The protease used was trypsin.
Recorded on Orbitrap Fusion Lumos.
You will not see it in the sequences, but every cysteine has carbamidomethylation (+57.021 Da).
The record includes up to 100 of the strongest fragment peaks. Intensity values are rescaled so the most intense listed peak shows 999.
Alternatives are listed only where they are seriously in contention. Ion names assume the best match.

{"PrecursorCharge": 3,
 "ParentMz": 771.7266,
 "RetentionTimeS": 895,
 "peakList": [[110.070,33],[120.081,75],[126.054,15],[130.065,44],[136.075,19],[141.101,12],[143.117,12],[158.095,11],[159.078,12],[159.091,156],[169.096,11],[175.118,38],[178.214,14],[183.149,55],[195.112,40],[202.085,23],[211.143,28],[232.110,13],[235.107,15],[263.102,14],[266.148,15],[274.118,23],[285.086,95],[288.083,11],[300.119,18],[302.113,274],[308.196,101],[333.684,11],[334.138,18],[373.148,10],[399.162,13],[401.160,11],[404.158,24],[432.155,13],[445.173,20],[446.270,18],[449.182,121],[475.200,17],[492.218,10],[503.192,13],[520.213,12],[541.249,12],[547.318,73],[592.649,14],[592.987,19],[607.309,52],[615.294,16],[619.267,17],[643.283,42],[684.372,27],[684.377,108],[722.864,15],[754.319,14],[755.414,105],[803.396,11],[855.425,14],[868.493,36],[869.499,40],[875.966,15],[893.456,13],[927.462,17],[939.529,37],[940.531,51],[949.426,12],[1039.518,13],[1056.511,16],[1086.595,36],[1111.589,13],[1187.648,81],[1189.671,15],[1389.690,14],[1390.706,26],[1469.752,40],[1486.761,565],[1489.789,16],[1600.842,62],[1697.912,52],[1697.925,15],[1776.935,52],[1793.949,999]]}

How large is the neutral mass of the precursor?
Applying (m/z − 1.00728) × 3 yields 2312.158 Da.

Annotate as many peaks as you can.
y1 175.118
y4 446.270
y5 547.318
y6 684.377
y7 755.414
y8 868.493
y9 939.529
y10 1086.595
y11 1187.648
y13 1389.690
y14 1486.761
y17 1793.949
b2 302.113
b3 449.182
b4 520.213
y6-H2O(2+) 333.684
y17-NH3 1776.935
a2 274.118
int(AP-CO) 141.101
int(AP) 169.096
int(PL-CO) 183.149
int(PP) 195.112
int(PL) 211.143
int(DF-CO) 235.107
int(DF) 263.102
int(APP) 266.148
int(PSD) 300.119
int(PPL) 308.196
int(DFA) 334.138
int(PPLPSD) 607.309
int(PSDTFA) 619.267
imm H 110.070
imm F 120.081
imm W 159.091

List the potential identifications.
WDFAPPLPSDTFALAHTATVR
ID confidence: very strong, 99%

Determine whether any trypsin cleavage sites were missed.
No site was missed.